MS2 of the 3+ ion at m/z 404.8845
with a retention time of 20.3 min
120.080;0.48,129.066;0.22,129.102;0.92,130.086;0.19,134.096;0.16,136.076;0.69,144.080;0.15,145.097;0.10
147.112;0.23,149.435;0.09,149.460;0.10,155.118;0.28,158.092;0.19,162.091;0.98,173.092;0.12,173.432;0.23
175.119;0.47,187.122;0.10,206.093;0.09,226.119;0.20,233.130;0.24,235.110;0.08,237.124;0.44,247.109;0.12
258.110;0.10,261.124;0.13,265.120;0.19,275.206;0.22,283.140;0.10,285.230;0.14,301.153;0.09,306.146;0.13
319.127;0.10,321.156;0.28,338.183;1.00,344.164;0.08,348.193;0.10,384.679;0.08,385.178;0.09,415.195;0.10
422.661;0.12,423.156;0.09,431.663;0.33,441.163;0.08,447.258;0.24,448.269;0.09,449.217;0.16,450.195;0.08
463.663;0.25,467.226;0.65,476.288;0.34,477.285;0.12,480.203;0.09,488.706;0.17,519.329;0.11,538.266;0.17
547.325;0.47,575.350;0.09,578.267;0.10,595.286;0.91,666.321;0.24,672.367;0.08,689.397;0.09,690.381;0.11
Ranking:
1) KLYAAAGAEYR: almost certain
Modified residues: none | Monoisotopic mass: 1211.6299 Da | Mass error: +1.5 ppm | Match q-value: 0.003 | Order not shown by the fragments: K1-A4
Annotation: y1 175.119, y2 338.183, y3 467.226, y4 538.266, y5 595.286, y6 666.321, b4 476.288, b5 547.325, y1-NH3 158.092, y2-NH3 321.156, y3-H2O 449.217, y3-NH3 450.195, y4-NH3++ 261.124, a5 519.329, GAE internal 258.110, YAA internal 306.146, LYA internal 348.193, Imm-Y 136.076

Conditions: The sample analysed here came from Fusobacterium nucleatum subsp. nucleatum ATCC 23726. The sample: strain: ATCC 23726. Digestion: trypsin. Instrument: Orbitrap Fusion, HCD.